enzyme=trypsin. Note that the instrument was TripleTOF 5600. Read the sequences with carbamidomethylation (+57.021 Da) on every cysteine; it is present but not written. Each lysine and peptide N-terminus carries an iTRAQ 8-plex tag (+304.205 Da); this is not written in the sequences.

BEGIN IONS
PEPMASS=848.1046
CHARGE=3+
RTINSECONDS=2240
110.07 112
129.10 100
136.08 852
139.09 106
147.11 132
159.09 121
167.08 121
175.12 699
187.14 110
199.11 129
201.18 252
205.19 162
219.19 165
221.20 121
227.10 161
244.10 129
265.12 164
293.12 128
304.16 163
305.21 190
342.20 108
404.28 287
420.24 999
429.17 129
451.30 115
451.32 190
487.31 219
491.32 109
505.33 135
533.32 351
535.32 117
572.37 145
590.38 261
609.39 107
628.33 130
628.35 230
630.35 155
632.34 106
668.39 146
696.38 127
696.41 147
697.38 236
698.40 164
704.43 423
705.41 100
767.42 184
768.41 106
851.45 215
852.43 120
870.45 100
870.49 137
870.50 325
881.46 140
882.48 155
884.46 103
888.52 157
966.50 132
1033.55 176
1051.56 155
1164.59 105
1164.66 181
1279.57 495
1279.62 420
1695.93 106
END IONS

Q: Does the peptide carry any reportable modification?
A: Modifications to report: none.

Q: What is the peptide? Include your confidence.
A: VSVNPSYLVPESDYSNNVVR (confidence 99%)

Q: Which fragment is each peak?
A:
136.08 → immonium Y
175.12 → y1
1279.57 → y11
704.43 → b4
870.50 → b6-H2O
404.28 → b1
590.38 → b3
851.45 → y7
1164.66 → b8
1033.55 → b7-H2O
888.52 → b6
1051.56 → b7
572.37 → b3-H2O
429.17 → PESD internal
491.32 → b2

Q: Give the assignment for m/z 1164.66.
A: m/z 1164.66 is due to b8, that is, the first 8 residues (VSVNPSYL), charge 1+.

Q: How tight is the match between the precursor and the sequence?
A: The calculated value is m/z 848.1079, and the resulting error is -3.9 ppm.